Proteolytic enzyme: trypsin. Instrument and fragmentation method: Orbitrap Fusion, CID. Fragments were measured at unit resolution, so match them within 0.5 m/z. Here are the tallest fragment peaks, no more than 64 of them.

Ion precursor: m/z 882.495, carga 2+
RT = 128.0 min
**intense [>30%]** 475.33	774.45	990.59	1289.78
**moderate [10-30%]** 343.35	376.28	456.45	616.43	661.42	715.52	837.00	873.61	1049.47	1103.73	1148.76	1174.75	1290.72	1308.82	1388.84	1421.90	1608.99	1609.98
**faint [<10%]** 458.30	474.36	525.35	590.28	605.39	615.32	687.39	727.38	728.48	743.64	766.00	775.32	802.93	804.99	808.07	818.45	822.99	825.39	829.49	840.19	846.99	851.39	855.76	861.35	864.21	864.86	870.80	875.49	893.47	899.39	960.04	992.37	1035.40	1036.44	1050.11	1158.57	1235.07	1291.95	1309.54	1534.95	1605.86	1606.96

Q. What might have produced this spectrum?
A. [+229.1629]-LLC[+57.0215]VC[+57.0215]DLADVK[+229.1629] (confident, 99%)

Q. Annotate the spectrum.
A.
y1	376.28
y2	475.33
y3	590.28
y4	661.42
y5	774.45
y7	1049.47
y7(2+)	525.35
y8	1148.76
y9	1308.82
y10	1421.90
b1	343.35
b2	456.45
b3	616.43
b4	715.52
b5	875.49
b6	990.59
b7	1103.73
b8	1174.75
b9	1289.78
b10	1388.84
y2-NH3	458.30
a4	687.39
p-H2O(2+)	873.61
y5 13C	775.32
b9 13C	1290.72

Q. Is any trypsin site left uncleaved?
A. The peptide contains none.